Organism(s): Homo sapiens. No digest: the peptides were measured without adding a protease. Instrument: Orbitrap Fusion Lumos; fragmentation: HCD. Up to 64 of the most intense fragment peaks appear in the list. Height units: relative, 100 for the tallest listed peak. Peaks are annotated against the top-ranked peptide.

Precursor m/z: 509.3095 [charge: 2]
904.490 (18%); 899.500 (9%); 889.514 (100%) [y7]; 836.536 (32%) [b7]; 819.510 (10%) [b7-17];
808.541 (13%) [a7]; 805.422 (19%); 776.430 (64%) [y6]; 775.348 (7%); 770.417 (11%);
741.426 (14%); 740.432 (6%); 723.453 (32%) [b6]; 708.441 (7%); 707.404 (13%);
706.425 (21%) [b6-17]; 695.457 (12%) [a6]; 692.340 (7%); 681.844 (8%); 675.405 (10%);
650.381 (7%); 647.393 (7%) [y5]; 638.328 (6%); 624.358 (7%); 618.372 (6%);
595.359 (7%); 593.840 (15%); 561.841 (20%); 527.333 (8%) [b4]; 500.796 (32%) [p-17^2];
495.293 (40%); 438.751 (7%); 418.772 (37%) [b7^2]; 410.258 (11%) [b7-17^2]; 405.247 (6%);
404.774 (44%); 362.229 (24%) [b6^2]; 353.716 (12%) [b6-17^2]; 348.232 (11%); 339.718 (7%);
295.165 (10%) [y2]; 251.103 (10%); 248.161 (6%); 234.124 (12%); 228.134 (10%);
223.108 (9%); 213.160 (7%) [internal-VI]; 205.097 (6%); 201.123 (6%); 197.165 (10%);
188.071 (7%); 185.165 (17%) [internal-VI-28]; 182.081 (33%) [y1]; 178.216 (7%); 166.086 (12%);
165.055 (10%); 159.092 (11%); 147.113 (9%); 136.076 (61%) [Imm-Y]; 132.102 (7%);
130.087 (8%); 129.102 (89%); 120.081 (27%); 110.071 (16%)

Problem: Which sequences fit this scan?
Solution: KLERPVIY
Confidence: 99%
Runners-up: none

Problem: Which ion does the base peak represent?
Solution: m/z 889.514 is labelled y7, which refers to the last 7 residues (LERPVIY), charge 1+.

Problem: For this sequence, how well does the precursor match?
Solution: Against the calculated m/z of 509.3082, the error is +2.5 ppm.